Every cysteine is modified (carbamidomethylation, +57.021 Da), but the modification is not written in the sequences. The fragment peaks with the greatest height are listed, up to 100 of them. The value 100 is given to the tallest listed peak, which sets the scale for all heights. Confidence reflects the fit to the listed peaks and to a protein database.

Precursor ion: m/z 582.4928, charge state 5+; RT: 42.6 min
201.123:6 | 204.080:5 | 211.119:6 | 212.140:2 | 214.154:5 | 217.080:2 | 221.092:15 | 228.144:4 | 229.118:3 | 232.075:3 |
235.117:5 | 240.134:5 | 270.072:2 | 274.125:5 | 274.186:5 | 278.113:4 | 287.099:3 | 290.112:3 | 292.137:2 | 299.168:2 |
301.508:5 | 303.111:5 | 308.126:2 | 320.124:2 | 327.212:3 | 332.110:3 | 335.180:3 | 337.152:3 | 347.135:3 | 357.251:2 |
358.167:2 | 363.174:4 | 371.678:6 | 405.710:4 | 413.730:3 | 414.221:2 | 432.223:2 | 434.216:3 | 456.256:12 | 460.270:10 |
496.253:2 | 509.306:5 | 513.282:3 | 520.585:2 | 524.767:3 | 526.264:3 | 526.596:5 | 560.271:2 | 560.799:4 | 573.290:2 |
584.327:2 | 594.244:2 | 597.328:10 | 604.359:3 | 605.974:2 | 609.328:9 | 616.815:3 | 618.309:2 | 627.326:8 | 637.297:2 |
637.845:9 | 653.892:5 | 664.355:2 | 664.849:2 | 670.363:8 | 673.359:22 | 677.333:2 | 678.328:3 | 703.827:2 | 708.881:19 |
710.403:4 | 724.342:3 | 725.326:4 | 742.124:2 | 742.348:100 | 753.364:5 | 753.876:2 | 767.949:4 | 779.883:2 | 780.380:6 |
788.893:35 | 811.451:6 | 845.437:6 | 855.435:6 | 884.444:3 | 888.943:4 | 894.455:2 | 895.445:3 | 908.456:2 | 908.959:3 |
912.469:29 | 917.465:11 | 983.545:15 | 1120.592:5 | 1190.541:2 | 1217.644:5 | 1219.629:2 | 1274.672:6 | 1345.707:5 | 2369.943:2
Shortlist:
1) ARVEGNDIGYGSICAAGPHATTLHWVR, 0.99
Monoisotopic mass: 2907.4198 Da; Precursor mass error: +2.7 ppm; Backbone bonds with an ion: 23 of 26; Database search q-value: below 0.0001; Protein's organism: Streptomyces peucetius
Marked peaks: {"274.186": "y2+", "460.270": "y3+", "597.328": "y4+", "299.168": "y4++", "710.403": "y5+", "811.451": "y6+", "983.545": "y8+", "1120.592": "y9+", "560.799": "y9++", "1217.644": "y10+", "609.328": "y10++", "1274.672": "y11+", "637.845": "y11++", "1345.707": "y12+", "673.359": "y12++", "708.881": "y13++", "788.893": "y14++", "526.264": "y14+++", "845.437": "y15++", "888.943": "y16++", "917.465": "y17++", "228.144": "b2+", "327.212": "b3+", "456.256": "b4+", "513.282": "b5+", "627.326": "b6+", "742.348": "b7+", "371.678": "b7++", "855.435": "b8+", "912.469": "b9+", "664.355": "y12-H2O++", "664.849": "y12-NH3++", "779.883": "y14-H2O++", "780.380": "y14-NH3++", "908.456": "y17-H2O++", "908.959": "y17-NH3++", "211.119": "b2-NH3+", "496.253": "b5-NH3+", "724.342": "b7-H2O+", "725.326": "b7-NH3+", "894.455": "b9-H2O+", "201.123": "internal-SI", "204.080": "internal-CA-CO", "221.092": "internal-GY", "229.118": "internal-VE", "232.075": "internal-CA", "235.117": "internal-PH", "278.113": "internal-GYG", "287.099": "internal-GND", "290.112": "internal-YGS-H2O", "303.111": "internal-CAA", "308.126": "internal-YGS", "526.596": "y14+++ isotope"}

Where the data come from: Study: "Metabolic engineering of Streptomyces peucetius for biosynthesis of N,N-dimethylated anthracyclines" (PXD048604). organism=Streptomyces peucetius subsp. caesius. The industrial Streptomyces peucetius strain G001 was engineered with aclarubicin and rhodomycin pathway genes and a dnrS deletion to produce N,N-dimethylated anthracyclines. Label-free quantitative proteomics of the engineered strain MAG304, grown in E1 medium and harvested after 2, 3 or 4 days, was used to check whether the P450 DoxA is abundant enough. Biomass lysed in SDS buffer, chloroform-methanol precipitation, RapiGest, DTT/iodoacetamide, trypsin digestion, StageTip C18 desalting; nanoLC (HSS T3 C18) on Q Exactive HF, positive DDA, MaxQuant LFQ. The proteins had been digested by trypsin. Spectra from Q Exactive HF, fragmentation method HCD.